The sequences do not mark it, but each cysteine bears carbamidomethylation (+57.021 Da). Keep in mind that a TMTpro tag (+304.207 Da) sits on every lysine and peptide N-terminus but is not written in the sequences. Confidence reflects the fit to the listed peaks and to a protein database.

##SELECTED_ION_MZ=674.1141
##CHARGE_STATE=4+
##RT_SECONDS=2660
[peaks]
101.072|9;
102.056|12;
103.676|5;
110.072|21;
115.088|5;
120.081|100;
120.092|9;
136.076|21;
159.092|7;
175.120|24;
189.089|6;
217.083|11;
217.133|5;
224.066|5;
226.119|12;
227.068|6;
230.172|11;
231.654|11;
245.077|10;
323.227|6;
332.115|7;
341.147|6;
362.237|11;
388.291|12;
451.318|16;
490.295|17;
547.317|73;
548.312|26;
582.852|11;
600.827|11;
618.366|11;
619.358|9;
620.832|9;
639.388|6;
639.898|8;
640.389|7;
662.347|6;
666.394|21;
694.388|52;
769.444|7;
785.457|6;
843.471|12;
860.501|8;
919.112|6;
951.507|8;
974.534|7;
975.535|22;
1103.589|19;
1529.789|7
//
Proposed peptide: GQGFVSEDEYLEISDIKR (confidence 0.90)
Modifications: only the fixed ones; Calculated monoisotopic mass: 2692.4205 Da; Precursor mass error: +2.5 ppm; Bonds covered: 7 of 17; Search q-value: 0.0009; Neutral mass: 2692.427 Da; Residues whose order the peaks leave open: V5-Y10, E12-K17
Assignments: 175.120: y1, 582.852: y7^2+, 639.388: y8^2+, 362.237: b1, 490.295: b2, 547.317: b3, 694.388: b4, 666.394: a4, 189.089: internal SE-CO, 217.083: internal SE, 227.068: internal ED-H2O, 245.077: internal ED, 101.072: imm. Q, 102.056: imm. E, 120.081: imm. F, 136.076: imm. Y

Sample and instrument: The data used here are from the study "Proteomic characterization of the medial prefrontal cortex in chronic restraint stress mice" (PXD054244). The sample was taken from Mus musculus. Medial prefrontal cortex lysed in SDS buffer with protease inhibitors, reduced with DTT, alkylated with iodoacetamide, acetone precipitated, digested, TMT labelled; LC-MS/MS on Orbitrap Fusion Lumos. Sample details: material: medial prefrontal cortex. The proteins underwent trypsin digestion. These spectra were measured on Orbitrap Fusion Lumos.